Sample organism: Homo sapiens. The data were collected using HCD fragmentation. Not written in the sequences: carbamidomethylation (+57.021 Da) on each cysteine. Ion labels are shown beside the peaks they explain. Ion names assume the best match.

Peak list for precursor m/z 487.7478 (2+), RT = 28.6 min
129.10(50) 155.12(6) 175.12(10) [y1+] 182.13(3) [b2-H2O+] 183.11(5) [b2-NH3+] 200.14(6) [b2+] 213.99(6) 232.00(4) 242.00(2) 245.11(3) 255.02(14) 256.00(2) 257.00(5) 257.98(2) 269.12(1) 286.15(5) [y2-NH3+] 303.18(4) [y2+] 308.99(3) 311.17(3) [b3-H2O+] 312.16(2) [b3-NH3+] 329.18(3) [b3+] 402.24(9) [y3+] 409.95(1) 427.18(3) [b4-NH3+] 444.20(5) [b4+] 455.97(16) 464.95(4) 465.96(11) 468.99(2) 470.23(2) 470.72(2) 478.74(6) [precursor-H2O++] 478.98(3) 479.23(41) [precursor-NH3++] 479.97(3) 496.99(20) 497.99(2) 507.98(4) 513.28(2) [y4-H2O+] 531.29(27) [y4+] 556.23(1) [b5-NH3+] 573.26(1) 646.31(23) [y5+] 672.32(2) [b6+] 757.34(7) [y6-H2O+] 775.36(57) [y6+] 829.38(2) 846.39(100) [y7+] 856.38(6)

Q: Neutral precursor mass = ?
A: (m/z − 1.00728) × 2 = 973.481 Da.

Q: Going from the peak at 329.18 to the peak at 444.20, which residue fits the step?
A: A residue mass of 115.03, that of aspartate (D), matches the observed gap of 115.02.

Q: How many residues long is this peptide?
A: 8 residues.

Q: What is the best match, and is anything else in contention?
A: KAQ(deam)DEVQR (confidence 99%)

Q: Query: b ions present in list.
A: b2, b3, b4 and b6.

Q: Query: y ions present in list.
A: y1, y2, y3, y4, y5, y6 and y7.

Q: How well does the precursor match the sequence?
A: Error in ppm: -1.9 (calculated m/z 487.7487).